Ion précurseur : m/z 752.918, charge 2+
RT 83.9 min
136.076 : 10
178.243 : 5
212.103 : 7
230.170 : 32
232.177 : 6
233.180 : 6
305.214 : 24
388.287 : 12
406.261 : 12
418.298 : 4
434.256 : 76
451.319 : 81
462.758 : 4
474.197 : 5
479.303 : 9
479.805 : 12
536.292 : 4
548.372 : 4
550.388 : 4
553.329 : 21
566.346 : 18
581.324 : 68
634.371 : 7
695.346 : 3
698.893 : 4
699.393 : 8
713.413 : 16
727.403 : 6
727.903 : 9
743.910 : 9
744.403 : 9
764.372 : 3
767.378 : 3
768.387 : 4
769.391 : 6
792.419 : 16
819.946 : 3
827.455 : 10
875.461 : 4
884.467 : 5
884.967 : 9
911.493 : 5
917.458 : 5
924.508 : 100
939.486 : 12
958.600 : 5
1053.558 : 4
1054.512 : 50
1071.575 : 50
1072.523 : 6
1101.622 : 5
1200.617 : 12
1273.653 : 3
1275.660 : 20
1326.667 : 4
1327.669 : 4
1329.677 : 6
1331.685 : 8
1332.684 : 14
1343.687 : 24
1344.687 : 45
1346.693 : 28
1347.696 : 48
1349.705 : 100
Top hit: [TMTpro]-EFPNFDK[TMTpro]
Reliability: 0.99
Next best: none
Theoretical neutral mass: 1503.8219 Da | Share of listed intensity explained: 54% | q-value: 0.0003 | Source protein: SWI/SNF-related matrix-associated actin-dependent regulator of chromatin subfamily A containing DEAD/H box 1 (SMARCAD1, Q9H4L7) | Protein positions: 262-268 | Precursor neutral mass: 1503.821 Da
Peak identities: 924.508: y5 | 451.319: y1 | 434.256: b1 | 581.324: b2 | 1071.575: y6 | 1054.512: b6 | 305.214: tag ion | 553.329: a2 | 566.346: y2 | 713.413: y3 | 792.419: b4 | 939.486: b5 | 406.261: a1 | 827.455: y4 | 744.403: parent-NH3^2+ | 743.910: parent-H2O^2+ | 212.103: internal-PN | 911.493: a5 | 474.197: internal-PNFD | 536.292: y6^2+ | 1053.558: y6-H2O | 462.758: y5^2+

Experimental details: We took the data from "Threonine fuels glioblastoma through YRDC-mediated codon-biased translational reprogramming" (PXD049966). Species of origin: Homo sapiens. The study asks how threonine and the tRNA t6A-modifying enzyme YRDC support elevated translation in glioblastoma stem cells. Proteomes of patient-derived glioblastoma stem cells grown in control or threonine-altered medium were compared using multiplexed TMTpro labelling. Cell pellets lysed in NP-40 buffer with protease and phosphatase inhibitors; 50 µg protein trypsin-digested, TMTpro labelled, fractionated, and analysed on an Orbitrap Fusion Lumos with MS2 acquisition. The sample: strain: GSC456; material: glioblastoma stem cells; health: glioblastoma; fraction: 04. The digest was prepared with trypsin. Fragment spectra were generated by HCD and measured on Orbitrap Fusion Lumos.